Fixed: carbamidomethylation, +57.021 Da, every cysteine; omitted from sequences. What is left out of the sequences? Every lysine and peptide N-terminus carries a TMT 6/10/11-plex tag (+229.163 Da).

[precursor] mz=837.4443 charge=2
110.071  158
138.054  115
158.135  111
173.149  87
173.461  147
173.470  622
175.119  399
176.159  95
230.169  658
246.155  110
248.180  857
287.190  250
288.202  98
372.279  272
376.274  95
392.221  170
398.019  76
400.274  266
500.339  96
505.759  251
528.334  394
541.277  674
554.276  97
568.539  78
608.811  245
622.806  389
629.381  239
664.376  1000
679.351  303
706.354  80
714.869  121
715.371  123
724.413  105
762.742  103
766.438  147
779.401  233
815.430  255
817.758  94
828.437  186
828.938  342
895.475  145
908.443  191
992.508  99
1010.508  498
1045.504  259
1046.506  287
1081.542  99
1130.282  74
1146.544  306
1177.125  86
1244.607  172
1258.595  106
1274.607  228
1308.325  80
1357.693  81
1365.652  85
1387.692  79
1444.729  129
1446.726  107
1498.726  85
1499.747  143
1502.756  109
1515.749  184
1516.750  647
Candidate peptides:
  GIQTHEDAYLAAR (prob. 99%)
Elemental formula: C70[13C]4H117N20[15N]O23 | Calculated mass: 1672.8736 Da | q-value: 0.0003 | Precursor neutral mass: 1672.874 Da | Stretches of unproven order: none
Fragment matches: 110.071 (H immonium) | 175.119 (y1) | 230.169 (cleaved tag) | 246.155 (y2) | 287.190 (b1) | 372.279 (a2) | 400.274 (b2) | 500.339 (a3) | 505.759 (b7++) | 528.334 (b3) | 541.277 (b8++) | 622.806 (b9++) | 629.381 (b4) | 664.376 (y6) | 679.351 (b10++) | 706.354 (b11-NH3++) | 714.869 (b11++) | 715.371 (b11++ M+1) | 766.438 (b5) | 779.401 (y7) | 828.437 (parent-H2O++) | 828.938 (parent-H2O++ M+1) | 895.475 (b6) | 908.443 (y8) | 1010.508 (b7) | 1045.504 (y9) | 1046.506 (y9 M+1) | 1081.542 (b8) | 1146.544 (y10) | 1244.607 (b9) | 1274.607 (y11) | 1357.693 (b10) | 1387.692 (y12)

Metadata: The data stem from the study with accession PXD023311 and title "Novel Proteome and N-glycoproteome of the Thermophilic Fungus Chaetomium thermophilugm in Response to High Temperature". Sampled organism(s): Thermochaetoides thermophila. The sample: strain: CGMCC 3.17990; material: mycelium; medium: CCM medium; time: 3 days growth; temperature: 30, 50 and 55 °C mixed in one TMT set; fraction: 11. The sample was digested using trypsin. MS2 spectra: HCD, acquired on Q Exactive Plus.